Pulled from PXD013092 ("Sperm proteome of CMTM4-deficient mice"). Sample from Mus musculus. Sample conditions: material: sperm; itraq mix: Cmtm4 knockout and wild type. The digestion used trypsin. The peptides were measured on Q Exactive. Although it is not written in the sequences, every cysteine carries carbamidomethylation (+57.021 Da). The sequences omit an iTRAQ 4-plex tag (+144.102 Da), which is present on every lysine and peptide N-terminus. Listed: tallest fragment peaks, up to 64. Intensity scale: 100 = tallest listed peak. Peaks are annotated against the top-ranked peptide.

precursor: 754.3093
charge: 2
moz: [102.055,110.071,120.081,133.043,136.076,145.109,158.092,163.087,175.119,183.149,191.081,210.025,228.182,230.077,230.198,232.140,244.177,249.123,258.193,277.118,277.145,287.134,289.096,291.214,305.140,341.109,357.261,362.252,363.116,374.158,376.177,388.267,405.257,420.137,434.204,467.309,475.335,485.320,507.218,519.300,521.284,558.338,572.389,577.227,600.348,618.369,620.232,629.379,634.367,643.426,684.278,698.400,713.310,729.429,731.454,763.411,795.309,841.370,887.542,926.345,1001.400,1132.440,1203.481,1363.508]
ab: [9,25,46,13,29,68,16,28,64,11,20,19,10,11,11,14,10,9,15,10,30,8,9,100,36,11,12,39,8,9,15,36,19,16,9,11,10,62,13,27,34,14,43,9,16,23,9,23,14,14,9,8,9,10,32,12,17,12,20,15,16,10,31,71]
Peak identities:
102.055 Imm-E
120.081 Imm-F
133.043 Imm-C(cam)
145.109 tag ion
158.092 y1-17
175.119 y1
277.145 a1
287.134 y2-17
305.140 b1
363.116 int(AMC)
376.177 b2
420.137 int(MCQ)
434.204 y3-17
507.218 b3
713.310 y5
795.309 b5
841.370 y6
926.345 b6
1001.400 y7
1132.440 y8
1203.481 y9
First choice: CAMCQMMFER, 0.99
Precursor mass error: +0.6 ppm
Explained intensity: 33%
Bond coverage: 7 of 9
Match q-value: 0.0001
Source protein: Serine peptidase inhibitor, Kazal type 5 (Spink5, Q148R4)
Position in protein: 803-812
Measured neutral mass: 1506.604 Da
Order not shown by the fragments: M7-E9